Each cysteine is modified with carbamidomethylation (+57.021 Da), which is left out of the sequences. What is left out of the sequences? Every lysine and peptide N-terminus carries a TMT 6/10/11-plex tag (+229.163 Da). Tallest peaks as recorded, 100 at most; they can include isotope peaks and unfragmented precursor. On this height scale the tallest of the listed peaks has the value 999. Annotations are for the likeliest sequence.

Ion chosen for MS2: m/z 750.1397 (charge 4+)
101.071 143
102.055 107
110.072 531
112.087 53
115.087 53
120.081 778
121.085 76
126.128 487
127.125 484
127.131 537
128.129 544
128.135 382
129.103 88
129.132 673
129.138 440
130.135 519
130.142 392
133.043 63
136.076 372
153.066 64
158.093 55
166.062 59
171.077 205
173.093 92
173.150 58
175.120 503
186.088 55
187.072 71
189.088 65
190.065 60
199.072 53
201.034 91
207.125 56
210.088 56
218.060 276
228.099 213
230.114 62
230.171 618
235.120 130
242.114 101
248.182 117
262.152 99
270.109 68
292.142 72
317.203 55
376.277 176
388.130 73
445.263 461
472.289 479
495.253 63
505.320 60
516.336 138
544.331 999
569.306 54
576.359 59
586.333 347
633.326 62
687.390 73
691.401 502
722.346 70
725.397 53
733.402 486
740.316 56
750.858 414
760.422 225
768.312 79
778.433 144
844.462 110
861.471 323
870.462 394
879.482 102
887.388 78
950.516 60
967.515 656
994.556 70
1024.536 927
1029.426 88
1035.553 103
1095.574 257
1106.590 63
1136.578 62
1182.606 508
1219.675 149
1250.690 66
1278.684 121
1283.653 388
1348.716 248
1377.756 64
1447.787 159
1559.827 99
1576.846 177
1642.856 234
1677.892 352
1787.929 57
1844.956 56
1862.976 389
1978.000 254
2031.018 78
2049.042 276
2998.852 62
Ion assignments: 175.120 is y1 | 1106.590 is y7 | 1219.675 is y8 | 1348.716 is y9 | 1447.787 is y10 | 317.203 is b1 | 445.263 is b2 | 544.331 is b3 | 691.401 is b4 | 778.433 is b5 | 879.482 is b6 | 950.516 is b7 | 1136.578 is b9 | 158.093 is y1-NH3 | 1787.929 is y13-NH3 | 1844.956 is y14-NH3 | 2031.018 is y16-NH3 | 760.422 is b5-H2O | 861.471 is b6-H2O | 516.336 is a3 | 101.071 is imm(Q) | 102.055 is imm(E) | 112.087 is imm(R-NH3) | 120.081 is imm(F) | 133.043 is imm(C(cam)) | 230.171 is tag ion | 126.128 is reporter ion | 127.125 is reporter ion | 127.131 is reporter ion | 128.129 is reporter ion | 128.135 is reporter ion | 129.132 is reporter ion | 129.138 is reporter ion | 130.135 is reporter ion | 130.142 is reporter ion | 121.085 is imm(F) isotope
Match: SQVFSTAADGQTQVEIKVCQ[+0.9840]GER (confidence 0.95)
PTMs: deamidation on Q20; Chemical formula: C121[13C]8H211N33[15N]2O44S; Matched intensity: 48%; Bond coverage: 13 of 22; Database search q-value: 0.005; Protein match: Stress-70 protein, mitochondrial (HSPA9, P38646); Measured neutral mass: 2996.530 Da; Order not shown by the fragments: A8-D9, G10-Q13, K17-E22

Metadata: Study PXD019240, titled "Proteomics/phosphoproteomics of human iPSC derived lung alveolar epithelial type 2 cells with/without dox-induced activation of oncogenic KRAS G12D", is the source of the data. The analysed material came from Homo sapiens. Recorded for this sample: strain: iPSC line with NKX2-1 GFP and SFTPC tdTomato reporters; material: iPSC-derived alveolar epithelial type 2 cells; genotype: doxycycline-inducible KRAS G12D in AAVS1; extract: whole proteome; tmt mix: doxycycline vs vehicle. Proteolysis was carried out with trypsin. Instrument: Q Exactive HF-X. Fragment m/z values are singly charged equivalents where a charge could be assigned, and as recorded otherwise.